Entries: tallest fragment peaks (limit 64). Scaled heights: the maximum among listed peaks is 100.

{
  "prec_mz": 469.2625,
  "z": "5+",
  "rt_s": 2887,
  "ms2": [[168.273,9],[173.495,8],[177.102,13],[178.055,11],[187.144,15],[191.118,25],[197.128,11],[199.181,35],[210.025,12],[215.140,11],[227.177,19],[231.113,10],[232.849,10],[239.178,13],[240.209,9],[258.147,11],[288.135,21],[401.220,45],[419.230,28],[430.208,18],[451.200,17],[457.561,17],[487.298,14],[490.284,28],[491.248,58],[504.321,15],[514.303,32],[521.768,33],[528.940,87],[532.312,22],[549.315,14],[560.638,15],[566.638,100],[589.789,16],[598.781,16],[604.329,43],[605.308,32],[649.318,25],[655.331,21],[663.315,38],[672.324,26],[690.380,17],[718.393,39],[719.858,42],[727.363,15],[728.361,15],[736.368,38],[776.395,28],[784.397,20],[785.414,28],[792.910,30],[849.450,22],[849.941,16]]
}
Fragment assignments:
y9²⁺: 521.77
y12³⁺ +GRD: 457.56
y13²⁺ +T: 736.37
y13³⁺: 491.25
y14²⁺ +L: 792.91
y14³⁺: 528.94
y15²⁺ +L: 849.45
y15³⁺: 566.64
y16³⁺ +I: 604.33
b4: 419.23
b5 +I: 532.31
y2-H2O: 258.15
y13-H2O²⁺: 727.36
y14-NH3²⁺: 784.40
b4-H2O: 401.22
b5-H2O: 514.30
a5: 504.32
internal TI-CO: 187.14
internal TI-H2O: 197.13
internal II-CO: 199.18
internal TI: 215.14
internal II: 227.18
internal TGRD: 430.21
Ranking:
1) LGFTIILLTGRDEGHRSVTEK (prob. 0.90)
Chemical formula: C103H172N30O32 | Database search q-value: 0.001 | Neutral mass: 2341.276 Da | Order taken from the database: L1-T4, G10-D12, E13-K21

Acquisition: The sample analysed here came from Arabidopsis thaliana. Sample details: strain: Col-0; material: seedlings; time: 2 weeks old. Digested with trypsin. The fragmentation method was HCD, and the measurements were made on Q Exactive.